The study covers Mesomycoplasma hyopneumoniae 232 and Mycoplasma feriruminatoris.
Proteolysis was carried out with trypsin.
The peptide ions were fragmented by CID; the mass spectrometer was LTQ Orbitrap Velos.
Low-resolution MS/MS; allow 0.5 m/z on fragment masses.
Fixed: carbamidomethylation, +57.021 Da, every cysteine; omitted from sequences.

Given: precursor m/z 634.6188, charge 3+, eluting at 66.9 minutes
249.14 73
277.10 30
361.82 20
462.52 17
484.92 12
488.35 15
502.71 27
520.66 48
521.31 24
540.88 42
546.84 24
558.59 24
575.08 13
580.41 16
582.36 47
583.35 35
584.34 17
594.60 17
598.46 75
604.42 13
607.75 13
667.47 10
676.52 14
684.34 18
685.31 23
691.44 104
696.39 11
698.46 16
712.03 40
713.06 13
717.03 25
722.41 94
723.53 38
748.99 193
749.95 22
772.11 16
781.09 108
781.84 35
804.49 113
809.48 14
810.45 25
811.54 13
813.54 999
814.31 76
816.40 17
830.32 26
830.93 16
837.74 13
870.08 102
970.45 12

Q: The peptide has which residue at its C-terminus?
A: Residue: lysine (K).

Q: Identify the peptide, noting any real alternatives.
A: YLEDWDRPEFM[Oxidation]QEK
How sure: 90%
Other contenders: YLEDWDRP[Oxidation]EFMQEK (5%)
These differ only in where the modification sits.

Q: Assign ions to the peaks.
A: a2 at 249.14, b2 at 277.10, b4 at 521.31, y8^2+ at 540.88, y9^2+ at 598.46, y10^2+ at 691.44, y11^2+ at 748.99, y12-H2O^2+ or b6-H2O at 804.49, y12^2+ at 813.54, y13^2+ at 870.08

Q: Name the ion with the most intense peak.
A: The signal at m/z 813.54 corresponds to y12^2+, namely the last 12 residues (EDWDRPEFMQEK), charge 2+.

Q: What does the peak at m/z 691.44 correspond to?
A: You are looking at y10^2+ at m/z 691.44, which corresponds to the last 10 residues (WDRPEFMQEK), charge 2+.

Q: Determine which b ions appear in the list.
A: b2 and b4.